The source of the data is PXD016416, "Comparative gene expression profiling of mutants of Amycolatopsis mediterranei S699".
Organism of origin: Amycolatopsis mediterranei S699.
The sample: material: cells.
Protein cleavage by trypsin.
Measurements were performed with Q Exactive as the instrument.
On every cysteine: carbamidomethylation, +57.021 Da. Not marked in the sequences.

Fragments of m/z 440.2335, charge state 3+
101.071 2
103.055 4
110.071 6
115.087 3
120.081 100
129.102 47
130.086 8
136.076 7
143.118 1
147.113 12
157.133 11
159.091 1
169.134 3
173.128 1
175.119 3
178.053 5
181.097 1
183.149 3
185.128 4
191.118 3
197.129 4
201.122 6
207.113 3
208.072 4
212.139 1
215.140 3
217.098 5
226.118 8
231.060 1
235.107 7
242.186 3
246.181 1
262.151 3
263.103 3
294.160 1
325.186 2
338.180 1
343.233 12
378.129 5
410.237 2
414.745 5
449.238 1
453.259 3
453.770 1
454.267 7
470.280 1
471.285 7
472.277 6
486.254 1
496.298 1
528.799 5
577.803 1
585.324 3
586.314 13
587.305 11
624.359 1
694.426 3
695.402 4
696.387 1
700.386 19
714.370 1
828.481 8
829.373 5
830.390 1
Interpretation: FDDLKLDEPVK [very strong]
PTMs: none | Elemental formula: C60H95N13O20 | Backbone bonds with an ion: 10 of 10 | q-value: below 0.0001 | From protein: Proteasome component (RAM_24920, A0A9R0NZG7) | Residues: 275-285 | Precursor neutral mass: 1317.679 Da | Order not shown by the fragments: none
Peak identities:
147.11,y1
246.18,y2
343.23,y3
472.28,y4
587.31,y5
700.39,y6
828.48,y7
414.75,y7^2
471.29,y8^2
528.80,y9^2
586.31,y10^2
263.10,b2
378.13,b3
129.10,y1-18
130.09,y1-17
454.27,y4-18
577.80,y10-17^2
830.39,b7-17
235.11,a2
169.13,int(PV-28)
197.13,int(PV)
231.06,int(DD)
242.19,int(LK)
486.25,int(KLDE)
120.08,imm F